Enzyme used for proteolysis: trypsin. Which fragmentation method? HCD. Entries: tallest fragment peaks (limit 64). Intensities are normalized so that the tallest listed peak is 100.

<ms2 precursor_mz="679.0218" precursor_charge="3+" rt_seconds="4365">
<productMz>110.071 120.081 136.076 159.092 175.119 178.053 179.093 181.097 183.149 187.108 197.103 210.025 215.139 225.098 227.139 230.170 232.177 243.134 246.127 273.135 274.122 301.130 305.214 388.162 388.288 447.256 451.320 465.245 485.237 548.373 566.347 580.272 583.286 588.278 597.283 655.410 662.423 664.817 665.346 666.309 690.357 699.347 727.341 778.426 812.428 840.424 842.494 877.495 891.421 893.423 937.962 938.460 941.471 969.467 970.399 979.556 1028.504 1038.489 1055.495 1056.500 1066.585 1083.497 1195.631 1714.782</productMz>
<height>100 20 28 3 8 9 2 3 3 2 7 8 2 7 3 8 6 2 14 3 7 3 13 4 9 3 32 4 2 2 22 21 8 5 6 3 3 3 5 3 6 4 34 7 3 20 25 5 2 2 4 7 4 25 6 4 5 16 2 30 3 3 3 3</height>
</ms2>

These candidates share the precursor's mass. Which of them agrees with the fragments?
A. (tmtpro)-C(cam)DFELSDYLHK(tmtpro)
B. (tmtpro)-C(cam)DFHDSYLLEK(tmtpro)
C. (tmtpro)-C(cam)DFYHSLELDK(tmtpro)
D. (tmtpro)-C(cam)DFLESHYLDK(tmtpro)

(D)
b and y ions that find a matching peak: 8 for A, 4 for B, 5 for C and 13 for D.

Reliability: 99%
Assignments: 110.071: imm H | 120.081: imm F | 136.076: imm Y | 197.103: int(SH-CO) | 215.139: int(LE-CO) | 225.098: int(SH) | 243.134: int(LE) | 273.135: int(HY-CO) | 301.130: int(HY) | 305.214: cleaved tag | 388.162: int(SHY) | 451.320: y1+ | 465.245: b1+ | 566.347: y2+ | 580.272: b2+ | 588.278: b7-H2O++ | 597.283: b7++ | 699.347: a3+ | 727.341: b3+ | 812.428: a4+ | 840.424: b4+ | 842.494: y4+ | 941.471: a5+ | 969.467: b5+ | 979.556: y5+ | 1028.504: a6+ | 1038.489: b6-H2O+ | 1056.500: b6+ | 1066.585: y6+ | 1195.631: y7+